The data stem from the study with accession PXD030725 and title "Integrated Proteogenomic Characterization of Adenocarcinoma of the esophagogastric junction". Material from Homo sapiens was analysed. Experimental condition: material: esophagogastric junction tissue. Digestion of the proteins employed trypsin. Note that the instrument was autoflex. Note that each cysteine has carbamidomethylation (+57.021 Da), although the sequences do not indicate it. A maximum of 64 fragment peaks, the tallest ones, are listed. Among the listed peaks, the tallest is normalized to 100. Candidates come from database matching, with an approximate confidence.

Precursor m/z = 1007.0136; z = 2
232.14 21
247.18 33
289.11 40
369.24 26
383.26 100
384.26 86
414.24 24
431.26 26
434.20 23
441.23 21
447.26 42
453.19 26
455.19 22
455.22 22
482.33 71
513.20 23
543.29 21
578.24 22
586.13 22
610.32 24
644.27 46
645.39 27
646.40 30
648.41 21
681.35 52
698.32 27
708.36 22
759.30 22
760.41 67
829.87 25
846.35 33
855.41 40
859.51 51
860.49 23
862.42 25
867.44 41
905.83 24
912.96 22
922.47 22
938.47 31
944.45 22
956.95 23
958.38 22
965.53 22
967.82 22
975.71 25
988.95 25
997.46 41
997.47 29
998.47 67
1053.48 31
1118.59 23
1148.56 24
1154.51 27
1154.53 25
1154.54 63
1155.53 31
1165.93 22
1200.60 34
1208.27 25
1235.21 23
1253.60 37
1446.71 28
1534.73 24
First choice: GIIVVYDVTDQESYANVK (almost certain, 99%)
PTMs: none | Formula: C90H141N21O31 | Calculated monoisotopic mass: 2012.0102 Da | Explained intensity: 29% | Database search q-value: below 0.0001 | Source protein: Ras-related protein Rab-1B (RAB1B, Q9H0U4) | Location: 83-100 | Precursor neutral mass: 2012.013 Da | Peptide ends: one end was not made by the enzyme | Residues the ladder does not order: G1-V4, Q11-E12, S13-Y14, A15-K18
Labelled peaks: 383.26 = b4, 414.24 = y4-NH3, 431.26 = y4, 482.33 = b5, 645.39 = b6, 681.35 = y6, 760.41 = b7, 859.51 = b8, 912.96 = y16-H2O²⁺, 938.47 = y8, 1053.48 = y9, 1154.53 = y10, 1155.53 = y10 13C, 1253.60 = y11